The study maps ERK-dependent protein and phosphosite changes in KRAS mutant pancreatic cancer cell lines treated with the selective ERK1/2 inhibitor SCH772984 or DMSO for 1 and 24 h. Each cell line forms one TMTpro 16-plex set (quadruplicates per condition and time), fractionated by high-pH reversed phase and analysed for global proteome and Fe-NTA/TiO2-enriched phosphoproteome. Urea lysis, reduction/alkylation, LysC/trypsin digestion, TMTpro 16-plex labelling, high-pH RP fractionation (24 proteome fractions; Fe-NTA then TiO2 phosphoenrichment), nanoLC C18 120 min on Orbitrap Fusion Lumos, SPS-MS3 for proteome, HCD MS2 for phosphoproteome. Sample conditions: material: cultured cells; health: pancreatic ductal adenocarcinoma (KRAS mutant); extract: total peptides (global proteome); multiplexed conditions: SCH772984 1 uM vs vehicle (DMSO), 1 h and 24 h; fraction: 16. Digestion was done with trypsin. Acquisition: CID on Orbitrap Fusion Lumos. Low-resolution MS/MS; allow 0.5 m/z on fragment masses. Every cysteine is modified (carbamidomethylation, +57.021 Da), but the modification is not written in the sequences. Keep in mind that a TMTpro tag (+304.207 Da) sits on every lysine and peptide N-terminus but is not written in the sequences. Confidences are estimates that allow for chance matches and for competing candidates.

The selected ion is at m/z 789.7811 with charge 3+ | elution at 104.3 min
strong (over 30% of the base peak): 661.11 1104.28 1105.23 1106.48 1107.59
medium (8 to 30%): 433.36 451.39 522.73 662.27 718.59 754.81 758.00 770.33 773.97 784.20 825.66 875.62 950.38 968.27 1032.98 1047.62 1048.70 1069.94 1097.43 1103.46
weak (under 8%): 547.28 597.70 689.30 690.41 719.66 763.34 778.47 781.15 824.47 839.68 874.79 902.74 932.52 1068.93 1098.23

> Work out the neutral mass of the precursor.
2366.321 Da = 3 × (m/z − 1.00728).

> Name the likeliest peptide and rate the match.
QWALEDFEIGRPLGK (near certain)

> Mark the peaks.
y9(2+) 661.11, y14(2+) 968.27, y4 or y10(2+) 718.59, b6 1047.62, y11-H2O(2+) 773.97, b11(2+) 825.66, y11(3+) or y7(2+) 522.73, b6 iso1 1048.70, parent-H2O(3+) 784.20, b1 433.36, y1 451.39, b3 690.41, b5 932.52, y12(2+) 839.68, y5 874.79